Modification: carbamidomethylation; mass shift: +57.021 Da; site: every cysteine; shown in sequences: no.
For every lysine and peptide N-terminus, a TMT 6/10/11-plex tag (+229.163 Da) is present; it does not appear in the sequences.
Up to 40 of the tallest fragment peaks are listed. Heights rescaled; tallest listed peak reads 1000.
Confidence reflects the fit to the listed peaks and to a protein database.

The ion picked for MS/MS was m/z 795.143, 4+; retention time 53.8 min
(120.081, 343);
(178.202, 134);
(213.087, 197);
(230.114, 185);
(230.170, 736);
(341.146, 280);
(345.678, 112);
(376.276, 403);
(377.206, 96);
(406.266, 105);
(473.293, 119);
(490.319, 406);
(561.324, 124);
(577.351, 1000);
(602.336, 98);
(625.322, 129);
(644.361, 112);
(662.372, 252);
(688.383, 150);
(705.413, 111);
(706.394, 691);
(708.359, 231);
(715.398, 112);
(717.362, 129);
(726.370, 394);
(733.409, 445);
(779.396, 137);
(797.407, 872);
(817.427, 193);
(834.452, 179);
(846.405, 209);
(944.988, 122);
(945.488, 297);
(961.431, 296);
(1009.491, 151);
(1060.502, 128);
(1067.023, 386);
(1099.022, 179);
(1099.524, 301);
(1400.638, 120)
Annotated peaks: y1 at 376.276, y2 at 490.319, y3 at 577.351, y4 at 706.394, y5 at 834.452, b1 at 377.206, b3 at 625.322, b4 at 726.370, b5 at 797.407, b7 at 1009.491, b15++ at 1099.022, y2-NH3 at 473.293, y4-H2O at 688.383, y5-NH3 at 817.427, b3-CH4SO at 561.324, b4-CH4SO at 662.372, b4-H2O at 708.359, b5-CH4SO at 733.409, b5-H2O at 779.396, b7-CH4SO at 945.488, internal PD at 213.087, internal PDQ at 341.146, internal DKE at 602.336, internal DKED at 717.362, imm. F at 120.081, whole tag at 230.170, b15++ iso1 at 1099.524
Assignment: M(ox)FTTAPDQVDKEDEDFQESNK - near certain
Formula: C128[13C]12H216N29[15N]3O49S
Intensity explained: 80%
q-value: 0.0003
Order not fixed by the main ion series: F2-T3, P6-D7, Q8-D15

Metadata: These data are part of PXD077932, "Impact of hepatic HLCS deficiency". Sample origin: Mus musculus. Sample details: run type: fraction series; material: liver; genotype: Hlcs floxed; time: 24 h fasted; tmt mix: eGFP-injected control and iCre-injected Hlcs liver knockout; fraction: 17. The proteins were cleaved with trypsin. Note that the data were acquired on Orbitrap Fusion Lumos with HCD fragmentation.